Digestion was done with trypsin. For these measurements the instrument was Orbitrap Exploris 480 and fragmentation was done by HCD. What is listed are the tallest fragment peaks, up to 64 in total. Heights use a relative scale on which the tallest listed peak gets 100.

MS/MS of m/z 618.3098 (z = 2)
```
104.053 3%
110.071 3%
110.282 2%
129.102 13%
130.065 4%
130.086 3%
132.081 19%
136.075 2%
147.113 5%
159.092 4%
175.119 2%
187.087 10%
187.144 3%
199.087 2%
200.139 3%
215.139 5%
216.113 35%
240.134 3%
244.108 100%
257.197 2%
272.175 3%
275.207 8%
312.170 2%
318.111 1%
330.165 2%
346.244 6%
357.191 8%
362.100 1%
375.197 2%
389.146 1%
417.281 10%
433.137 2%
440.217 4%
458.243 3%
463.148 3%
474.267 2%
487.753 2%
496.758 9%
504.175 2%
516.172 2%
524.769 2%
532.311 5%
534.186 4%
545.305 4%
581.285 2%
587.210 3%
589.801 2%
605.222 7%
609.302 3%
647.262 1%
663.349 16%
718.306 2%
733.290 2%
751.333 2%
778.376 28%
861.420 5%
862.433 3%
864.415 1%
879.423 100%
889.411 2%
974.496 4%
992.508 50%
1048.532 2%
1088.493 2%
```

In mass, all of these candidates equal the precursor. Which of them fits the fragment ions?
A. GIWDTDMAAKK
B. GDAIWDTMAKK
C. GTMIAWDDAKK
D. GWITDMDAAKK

Option D. Series b and y, matched ions: 9 for A, 8 for B, 4 for C and 15 for D.

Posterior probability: 0.99
Fragment ions: 104.053 [imm M], 129.102 [y1-H2O], 130.086 [y1-NH3], 147.113 [y1], 159.092 [imm W], 187.144 [int. IT-CO], 200.139 [int. AK], 215.139 [int. IT], 216.113 [a2], 244.108 [b2], 257.197 [y2-H2O], 275.207 [y2], 318.111 [int. MDA], 330.165 [int. ITD], 346.244 [y3], 357.191 [b3], 362.100 [int. DMD], 389.146 [int. MDAA], 417.281 [y4], 433.137 [int. DMDA], 440.217 [y8++], 458.243 [b4], 463.148 [int. TDMD], 487.753 [y9-H2O++], 496.758 [y9++], 532.311 [y5], 581.285 [y10-NH3++], 589.801 [y10++], 609.302 [precursor-H2O++], 663.349 [y6], 778.376 [y7], 861.420 [y8-H2O], 879.423 [y8], 974.496 [y9-H2O], 992.508 [y9]